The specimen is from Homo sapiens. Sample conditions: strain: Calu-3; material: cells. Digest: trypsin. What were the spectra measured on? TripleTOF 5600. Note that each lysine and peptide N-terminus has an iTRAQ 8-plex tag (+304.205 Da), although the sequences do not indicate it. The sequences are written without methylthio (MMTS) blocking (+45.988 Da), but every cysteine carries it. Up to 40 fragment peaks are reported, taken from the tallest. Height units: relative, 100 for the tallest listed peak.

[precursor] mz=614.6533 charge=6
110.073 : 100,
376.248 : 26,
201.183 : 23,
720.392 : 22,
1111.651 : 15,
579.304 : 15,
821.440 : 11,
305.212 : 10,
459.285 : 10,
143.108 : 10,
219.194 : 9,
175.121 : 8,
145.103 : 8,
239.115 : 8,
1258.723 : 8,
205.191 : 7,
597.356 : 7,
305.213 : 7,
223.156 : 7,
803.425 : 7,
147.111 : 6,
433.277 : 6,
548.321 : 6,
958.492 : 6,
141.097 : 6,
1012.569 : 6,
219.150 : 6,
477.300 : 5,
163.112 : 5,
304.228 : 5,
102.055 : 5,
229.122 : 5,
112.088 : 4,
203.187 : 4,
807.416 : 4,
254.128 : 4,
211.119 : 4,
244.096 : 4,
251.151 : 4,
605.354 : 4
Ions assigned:
- 175.121: y1 +R
- 1012.569: y5
- 1111.651: y6 +V
- 1258.723: y7 +F
- 376.248: b1 +A
- 477.300: b2 +T
- 605.354: b4 +AG
- 720.392: b5 +D
- 821.440: b6 +T
- 958.492: b7 +H
- 459.285: b2-H2O
- 803.425: b6-H2O
- 211.119: TH-CO internal
- 223.156: HL-CO internal
- 229.122: VE internal
- 239.115: TH internal
- 244.096: AGD internal
- 251.151: HL internal
- 102.055: immonium E
- 110.073: immonium H
- 112.088: immonium R-NH3
- 305.213: whole tag
Sequences that fit:
1. ATAGDTHLGGEDFDNRLVNHFVEEFKR [probable, 90%]
Mods: only the fixed ones
Calculated monoisotopic mass: 3681.8749 Da
Precursor mass error: +0.3 ppm
Cleavages seen: 10 of 26
Source protein: Heat shock 70 kDa protein 1A (HSPA1A, P0DMV8)
Organism: Homo sapiens
Observed mass: 3681.876 Da
Order not shown by the fragments: A3-G4, L8-H20, E23-K26